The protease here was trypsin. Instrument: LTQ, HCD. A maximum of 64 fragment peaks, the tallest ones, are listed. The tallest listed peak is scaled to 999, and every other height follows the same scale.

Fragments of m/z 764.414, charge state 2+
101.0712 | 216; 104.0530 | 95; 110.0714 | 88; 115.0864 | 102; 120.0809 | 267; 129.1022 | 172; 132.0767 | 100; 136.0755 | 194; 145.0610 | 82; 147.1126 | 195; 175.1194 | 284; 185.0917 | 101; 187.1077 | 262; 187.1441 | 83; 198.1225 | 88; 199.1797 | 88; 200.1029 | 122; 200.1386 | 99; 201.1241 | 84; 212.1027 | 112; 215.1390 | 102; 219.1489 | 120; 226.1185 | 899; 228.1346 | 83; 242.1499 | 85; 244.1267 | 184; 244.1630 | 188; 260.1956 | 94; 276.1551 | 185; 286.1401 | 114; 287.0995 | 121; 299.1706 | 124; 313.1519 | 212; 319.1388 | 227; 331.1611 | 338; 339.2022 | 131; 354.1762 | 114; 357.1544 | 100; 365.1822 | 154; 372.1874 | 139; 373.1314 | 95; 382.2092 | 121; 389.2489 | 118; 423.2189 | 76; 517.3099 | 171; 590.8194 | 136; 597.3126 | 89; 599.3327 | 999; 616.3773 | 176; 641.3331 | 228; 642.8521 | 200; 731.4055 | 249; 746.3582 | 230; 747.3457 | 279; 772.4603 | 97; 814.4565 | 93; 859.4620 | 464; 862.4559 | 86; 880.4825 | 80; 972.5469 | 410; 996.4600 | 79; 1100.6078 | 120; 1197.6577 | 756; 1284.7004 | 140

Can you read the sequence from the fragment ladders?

The 2+ precursor at m/z 764.414 corresponds to a neutral mass of 1526.813 Da.

y series, C-terminal residue first, counted from water plus a proton (19.018):
y1 175.1194: +156.1016 = R
y3 389.2489: +214.1295 = a gap consistent with L/I + T
y4 517.3099: +128.0610 = Q
y5 616.3773: +99.0674 = V
y6 731.4055: +115.0282 = D
y7 859.4620: +128.0565 = Q
y8 972.5469: +113.0849 = L/I
y9 1100.6078: +128.0609 = Q
y10 1197.6577: +97.0499 = P
y11 1284.7004: +87.0427 = S
Intact peptide (MH+) less the final y ion: 243.12 = a gap consistent with D + K, or G + W, or R + S

b ladder, starting at 1.007 for a proton, read from the N-terminus:
b2 145.0610: +144.0537 = a gap consistent with G + S
b3 244.1267: +99.0657 = V
b4 331.1611: +87.0344 = S

Together the steps give [gap 144.0537]VSPQLQDVQ[gap 214.1295]R, with each open stretch written as its mass. I and L are not distinguished.

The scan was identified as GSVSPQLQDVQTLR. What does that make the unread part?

144.0537: GS, 144.053 by calculation
214.1295: TL, 214.132 by calculation
The peptide's calculated mass is 1526.805 Da.

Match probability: 0.99
Fragment ions: y10++ (599.33), b3-H2O (226.12), y10 (1197.66), y7 (859.46), y8 (972.55), b4 (331.16), y1 (175.12), internal SV (187.11), y6 (731.41), imm(Q) (101.07), b4-H2O (313.15), y11++ (642.85), b3 (244.13), y5 (616.38), y4 (517.31), y11 (1284.70), y10-NH3++ (590.82), internal PQL (339.20), y9 (1100.61), y3 (389.25), internal TL (215.14), internal SP (185.09), internal VQ-CO (200.14), internal QL (242.15), internal TL-CO (187.14), internal VQ (228.13), b2 (145.06)